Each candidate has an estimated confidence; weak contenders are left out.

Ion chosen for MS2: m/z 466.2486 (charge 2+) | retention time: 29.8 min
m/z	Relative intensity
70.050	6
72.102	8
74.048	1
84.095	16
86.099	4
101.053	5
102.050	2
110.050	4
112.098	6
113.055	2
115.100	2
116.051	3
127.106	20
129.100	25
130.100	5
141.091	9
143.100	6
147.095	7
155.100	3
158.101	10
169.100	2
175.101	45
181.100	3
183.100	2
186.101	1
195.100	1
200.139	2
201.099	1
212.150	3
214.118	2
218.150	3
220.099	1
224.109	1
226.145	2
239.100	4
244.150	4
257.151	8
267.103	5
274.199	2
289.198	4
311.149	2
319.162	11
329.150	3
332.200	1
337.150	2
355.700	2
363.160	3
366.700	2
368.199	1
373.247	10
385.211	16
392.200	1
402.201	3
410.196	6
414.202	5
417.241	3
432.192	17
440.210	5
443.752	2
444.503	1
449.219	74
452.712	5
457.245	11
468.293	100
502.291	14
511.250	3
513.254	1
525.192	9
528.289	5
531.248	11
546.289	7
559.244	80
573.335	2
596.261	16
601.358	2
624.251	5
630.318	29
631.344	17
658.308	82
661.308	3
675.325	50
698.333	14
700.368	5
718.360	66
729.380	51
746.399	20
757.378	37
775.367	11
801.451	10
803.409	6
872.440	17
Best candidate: [Carbamidomethyl]-RSEEVVR
How sure: more likely than not
Precursor neutral mass: 930.483 Da
Ion assignments:
m/z 658.308: b5
m/z 559.244: b4
m/z 718.360: y6
m/z 729.380: a6
m/z 757.378: b6
m/z 630.318: a5
m/z 631.344: y5
m/z 502.291: y4
m/z 531.248: a4
m/z 457.245: parent-H2O(2+)
m/z 373.247: y3
m/z 700.368: y6-H2O
m/z 402.201: a3

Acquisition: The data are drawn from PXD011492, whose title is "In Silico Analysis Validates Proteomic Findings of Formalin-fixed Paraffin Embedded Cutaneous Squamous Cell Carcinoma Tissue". Sample source (organism): Homo sapiens. Sample conditions: material: skin tissue, formalin-fixed paraffin-embedded, laser-capture microdissected; clinical group: cutaneous squamous cell carcinoma tumor. The enzyme used for digestion was trypsin. Note that the instrument was LTQ Orbitrap.